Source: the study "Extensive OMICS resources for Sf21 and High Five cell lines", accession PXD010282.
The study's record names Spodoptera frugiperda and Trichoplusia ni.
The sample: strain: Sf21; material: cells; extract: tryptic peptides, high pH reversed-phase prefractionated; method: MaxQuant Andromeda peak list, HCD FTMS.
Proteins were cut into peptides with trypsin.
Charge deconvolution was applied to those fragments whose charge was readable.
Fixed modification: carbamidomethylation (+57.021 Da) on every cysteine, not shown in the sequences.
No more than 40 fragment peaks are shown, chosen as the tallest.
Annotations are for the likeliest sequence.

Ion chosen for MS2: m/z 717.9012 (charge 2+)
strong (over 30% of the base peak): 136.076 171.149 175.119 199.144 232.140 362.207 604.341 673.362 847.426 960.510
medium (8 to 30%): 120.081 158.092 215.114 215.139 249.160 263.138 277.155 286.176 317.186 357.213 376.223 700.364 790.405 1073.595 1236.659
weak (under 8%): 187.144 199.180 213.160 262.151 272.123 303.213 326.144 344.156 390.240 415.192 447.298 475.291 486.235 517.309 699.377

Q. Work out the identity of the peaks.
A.
847.43 → y9
136.08 → immonium Y
960.51 → y10
362.21 → b3
199.14 → b2
604.34 → y6
175.12 → y1
171.15 → a2
249.16 → YL-CO internal
277.16 → YL internal
286.18 → VVS internal
1073.60 → y11
1236.66 → y12
376.22 → VYL internal
790.41 → y8
158.09 → y1-NH3
263.14 → VY internal
475.29 → b4
390.24 → YLL internal
447.30 → a4
517.31 → y5
262.15 → y2

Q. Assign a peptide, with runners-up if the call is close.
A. VVYLLGADSGVVSR
Probability correct: 99%
Other possibilities: nothing close

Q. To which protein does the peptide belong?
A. NADH-ubiquinone oxidoreductase 75 kDa subunit, mitochondrial (LOC118271651, A0A9R0D7M0, Spodoptera frugiperda), residues 553 to 566; it is shared, with other genes numbering 1.

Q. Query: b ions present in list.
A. b2, b3 and b4.

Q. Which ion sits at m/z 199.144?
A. m/z 199.144: b2, the first 2 residues (VV), charge 1+.